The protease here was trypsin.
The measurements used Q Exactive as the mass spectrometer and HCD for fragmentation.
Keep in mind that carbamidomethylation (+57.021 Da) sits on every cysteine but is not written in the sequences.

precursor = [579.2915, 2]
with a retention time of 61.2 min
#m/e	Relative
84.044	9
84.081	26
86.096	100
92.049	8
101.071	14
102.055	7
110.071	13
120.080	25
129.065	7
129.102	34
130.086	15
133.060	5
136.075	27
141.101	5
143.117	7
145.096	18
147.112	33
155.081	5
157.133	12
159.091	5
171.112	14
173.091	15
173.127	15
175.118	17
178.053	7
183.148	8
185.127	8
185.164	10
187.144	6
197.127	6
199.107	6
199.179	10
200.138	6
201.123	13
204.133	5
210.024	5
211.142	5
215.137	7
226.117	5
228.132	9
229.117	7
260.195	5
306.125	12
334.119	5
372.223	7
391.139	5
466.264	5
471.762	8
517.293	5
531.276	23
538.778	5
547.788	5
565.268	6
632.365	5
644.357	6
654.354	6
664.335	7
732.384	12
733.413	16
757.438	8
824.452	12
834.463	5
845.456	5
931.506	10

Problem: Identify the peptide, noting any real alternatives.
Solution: M[Oxidation]WGLHDAAIK (almost certain, 98%)

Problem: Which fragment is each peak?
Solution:
84.081 → Imm-K-NH3
86.096 → Imm-L/I
110.071 → Imm-H
129.102 → y1-H2O
130.086 → y1-NH3
147.112 → y1
159.091 → Imm-W
260.195 → y2
306.125 → a2
334.119 → b2
391.139 → b3
517.293 → y5
654.354 → y6
824.452 → y8

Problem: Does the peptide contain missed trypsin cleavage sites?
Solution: Missed cleavages: none.

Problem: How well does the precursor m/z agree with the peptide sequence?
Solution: Referenced to the computed m/z of 579.2922, the error is -1.3 ppm.

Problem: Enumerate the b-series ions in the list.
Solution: b2 and b3.